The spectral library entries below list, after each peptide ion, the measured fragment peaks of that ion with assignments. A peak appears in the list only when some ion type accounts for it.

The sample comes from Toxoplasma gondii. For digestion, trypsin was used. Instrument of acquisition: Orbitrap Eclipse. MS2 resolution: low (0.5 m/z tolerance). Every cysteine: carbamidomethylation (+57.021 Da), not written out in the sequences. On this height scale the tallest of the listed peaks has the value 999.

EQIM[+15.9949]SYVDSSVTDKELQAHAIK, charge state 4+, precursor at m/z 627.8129
136.11 289 immonium Y
147.08 92 y1
240.07 171 b2-H2O
258.14 103 b2
331.28 91 y3
371.24 115 b3
519.43 140 y9^2
539.36 104 y5
587.33 116 b5-H2O
667.59 109 y6
677.13 348 y12^2
740.48 74 a6
750.38 111 b6-H2O or b20^3
764.20 456 y14^2
780.55 87 y7
821.78 999 y15^2
871.24 327 y16^2
909.63 99 y8
952.76 88 y17^2
995.93 113 y18^2
Confidence: 99%